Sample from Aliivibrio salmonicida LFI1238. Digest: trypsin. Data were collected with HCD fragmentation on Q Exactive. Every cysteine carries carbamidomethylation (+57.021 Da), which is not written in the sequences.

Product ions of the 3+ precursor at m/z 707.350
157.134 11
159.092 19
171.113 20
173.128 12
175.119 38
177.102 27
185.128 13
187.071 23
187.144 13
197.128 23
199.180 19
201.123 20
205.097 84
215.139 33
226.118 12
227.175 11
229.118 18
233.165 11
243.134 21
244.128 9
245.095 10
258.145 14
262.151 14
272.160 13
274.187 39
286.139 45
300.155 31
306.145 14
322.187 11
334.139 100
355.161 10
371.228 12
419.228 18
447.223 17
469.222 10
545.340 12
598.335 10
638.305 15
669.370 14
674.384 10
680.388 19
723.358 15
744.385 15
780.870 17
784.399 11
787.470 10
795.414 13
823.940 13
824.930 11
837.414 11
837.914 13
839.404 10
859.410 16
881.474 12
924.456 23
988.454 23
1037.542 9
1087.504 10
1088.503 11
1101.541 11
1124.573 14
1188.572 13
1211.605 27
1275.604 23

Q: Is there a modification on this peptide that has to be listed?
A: Yes, namely oxidation on M16.

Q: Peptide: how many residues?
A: 18 residues.

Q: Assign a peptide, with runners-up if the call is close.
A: FGEIIDGLSSLEDFKM[Oxidation]FR [0.99]

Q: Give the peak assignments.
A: 175.119 y1, 322.187 y2, 469.222 y3, 744.385 y5, 859.410 y6, 988.454 y7, 1101.541 y8, 1188.572 y9, 1275.604 y10, 638.305 y10^2+, 723.358 y12^2+, 780.870 y13^2+, 837.414 y14^2+, 205.097 b2, 334.139 b3, 447.223 b4, 680.388 y5-64, 795.414 y6-64, 924.456 y7-64, 1037.542 y8-64, 1124.573 y9-64, 1211.605 y10-64, 177.102 a2, 306.145 a3, 419.228 a4, 258.145 internal GLS, 286.139 internal IDG, 300.155 internal GEI, 837.914 y14^2+ 13C

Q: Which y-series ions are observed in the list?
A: y1, y2, y3, y5, y6, y7, y8, y9, y10, y12, y13 and y14.

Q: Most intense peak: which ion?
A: The peak at m/z 334.139 comes from b3, that is, the first 3 residues (FGE), charge 1+.